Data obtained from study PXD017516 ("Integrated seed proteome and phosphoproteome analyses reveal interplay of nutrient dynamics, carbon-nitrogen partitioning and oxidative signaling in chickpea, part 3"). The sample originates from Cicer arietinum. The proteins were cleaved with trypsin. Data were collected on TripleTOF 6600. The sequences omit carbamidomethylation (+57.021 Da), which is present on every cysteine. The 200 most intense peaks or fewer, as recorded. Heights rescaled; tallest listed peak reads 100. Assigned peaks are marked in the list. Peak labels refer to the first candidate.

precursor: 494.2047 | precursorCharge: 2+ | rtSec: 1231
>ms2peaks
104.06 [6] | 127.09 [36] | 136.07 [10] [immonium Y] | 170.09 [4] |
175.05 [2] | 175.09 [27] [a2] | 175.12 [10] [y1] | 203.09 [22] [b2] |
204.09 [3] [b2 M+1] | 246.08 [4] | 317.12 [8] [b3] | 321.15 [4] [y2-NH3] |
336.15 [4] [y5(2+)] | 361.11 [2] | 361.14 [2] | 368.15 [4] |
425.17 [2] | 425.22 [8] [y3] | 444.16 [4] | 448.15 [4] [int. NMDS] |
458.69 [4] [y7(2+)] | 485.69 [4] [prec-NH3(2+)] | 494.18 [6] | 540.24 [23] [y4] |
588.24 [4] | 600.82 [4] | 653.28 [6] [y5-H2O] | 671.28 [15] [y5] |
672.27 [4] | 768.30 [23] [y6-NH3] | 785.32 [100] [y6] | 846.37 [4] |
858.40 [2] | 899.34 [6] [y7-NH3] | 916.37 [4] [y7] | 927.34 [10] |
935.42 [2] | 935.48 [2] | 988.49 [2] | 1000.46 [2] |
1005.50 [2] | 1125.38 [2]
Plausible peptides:
- AMNMDSYR 0.99
PTMs: none
Chemical formula: C39H62N12O14S2
Precursor mass error: -0.1 ppm
Share of listed intensity explained: 72%
Bonds covered: 6 of 7
Residues whose order the peaks leave open: S6-Y7